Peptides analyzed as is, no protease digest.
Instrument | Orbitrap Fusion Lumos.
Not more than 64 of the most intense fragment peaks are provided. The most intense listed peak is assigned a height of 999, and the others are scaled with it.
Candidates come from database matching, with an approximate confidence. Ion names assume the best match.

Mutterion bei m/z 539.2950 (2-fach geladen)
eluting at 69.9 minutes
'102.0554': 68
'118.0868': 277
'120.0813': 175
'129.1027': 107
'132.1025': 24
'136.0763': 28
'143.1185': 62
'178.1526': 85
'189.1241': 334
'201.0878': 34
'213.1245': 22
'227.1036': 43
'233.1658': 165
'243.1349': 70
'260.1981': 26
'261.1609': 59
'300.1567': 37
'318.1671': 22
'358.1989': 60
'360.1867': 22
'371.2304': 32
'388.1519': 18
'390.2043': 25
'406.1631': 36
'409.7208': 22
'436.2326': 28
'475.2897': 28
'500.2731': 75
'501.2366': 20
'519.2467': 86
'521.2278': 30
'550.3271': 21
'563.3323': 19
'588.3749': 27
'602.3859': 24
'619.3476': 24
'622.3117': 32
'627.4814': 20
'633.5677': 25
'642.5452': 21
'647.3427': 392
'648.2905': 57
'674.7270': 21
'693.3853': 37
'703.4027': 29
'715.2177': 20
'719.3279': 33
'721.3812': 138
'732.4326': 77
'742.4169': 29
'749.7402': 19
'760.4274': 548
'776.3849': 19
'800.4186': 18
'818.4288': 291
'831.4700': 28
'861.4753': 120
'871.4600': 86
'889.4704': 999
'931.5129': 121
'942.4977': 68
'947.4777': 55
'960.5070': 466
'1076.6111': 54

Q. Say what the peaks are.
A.
118.0868: y1 +V
189.1241: y2 +A
318.1671: y3 +E
371.2304: b3 +KIE
500.2731: b4 +E
647.3427: b5 +F
760.4274: b6 +L
889.4704: b7 +E
960.5070: b8 +A
300.1567: y3-H2O
742.4169: b6-H2O
871.4600: b7-H2O
436.2326: b7-H2O++
942.4977: b8-H2O
619.3476: a5
732.4326: a6
861.4753: a7
201.0878: int EA
233.1658: int FL-CO
243.1349: int IE
261.1609: int FL
388.1519: int EEF-H2O
390.2043: int EFL
406.1631: int EEF
519.2467: int IEEF
102.0554: imm. E
120.0813: imm. F

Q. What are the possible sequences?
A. KIEEFLEAV
Reliability: high, 99%
Next best: nothing close

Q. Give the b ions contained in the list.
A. b3, b4, b5, b6, b7 and b8.